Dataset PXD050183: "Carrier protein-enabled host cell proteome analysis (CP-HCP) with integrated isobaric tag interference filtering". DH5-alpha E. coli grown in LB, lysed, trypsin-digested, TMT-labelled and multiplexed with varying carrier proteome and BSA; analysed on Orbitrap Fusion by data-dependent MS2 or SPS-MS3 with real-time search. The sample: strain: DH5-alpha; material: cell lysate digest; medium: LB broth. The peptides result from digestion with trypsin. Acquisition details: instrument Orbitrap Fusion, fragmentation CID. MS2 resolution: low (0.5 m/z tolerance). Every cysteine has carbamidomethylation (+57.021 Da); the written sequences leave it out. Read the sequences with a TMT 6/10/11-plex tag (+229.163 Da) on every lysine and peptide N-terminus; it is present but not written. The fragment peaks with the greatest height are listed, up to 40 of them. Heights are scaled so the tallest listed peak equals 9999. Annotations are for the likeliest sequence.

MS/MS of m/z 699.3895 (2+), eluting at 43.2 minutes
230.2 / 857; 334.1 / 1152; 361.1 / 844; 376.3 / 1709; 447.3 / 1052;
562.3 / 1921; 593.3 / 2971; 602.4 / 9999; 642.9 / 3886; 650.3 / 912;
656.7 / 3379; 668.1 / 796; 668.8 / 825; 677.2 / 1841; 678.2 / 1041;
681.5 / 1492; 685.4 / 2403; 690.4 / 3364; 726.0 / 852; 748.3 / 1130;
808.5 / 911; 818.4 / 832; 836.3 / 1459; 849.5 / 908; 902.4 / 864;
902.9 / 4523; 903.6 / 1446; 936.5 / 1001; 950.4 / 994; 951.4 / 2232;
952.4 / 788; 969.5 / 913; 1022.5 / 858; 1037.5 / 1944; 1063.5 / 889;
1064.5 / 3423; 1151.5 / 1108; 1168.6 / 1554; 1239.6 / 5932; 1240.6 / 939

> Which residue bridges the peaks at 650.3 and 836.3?
That is a gap of 186.0, so it matches tryptophan (W) (residue mass 186.1).

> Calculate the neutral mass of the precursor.
1396.764 Da, calculated as (m/z − 1.00728) × 2.

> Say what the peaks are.
ion	m/z
y1	376.3
y2	562.3
y3	748.3
y4	849.5
y5	936.5
y6	1037.5
b1	361.1
b4	650.3
b5	836.3
b6	1022.5
b5-H2O	818.4
precursor-H2O++	690.4

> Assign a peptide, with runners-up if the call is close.
MTSTWWK (prob. 0.99)

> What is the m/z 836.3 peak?
m/z 836.3 is assigned as b5, that is, the first 5 residues (MTSTW), charge 1+.

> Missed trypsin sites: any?
It has none.

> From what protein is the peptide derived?
Fumarate reductase subunit C (frdC, P0A8Q2), residues 12 to 18.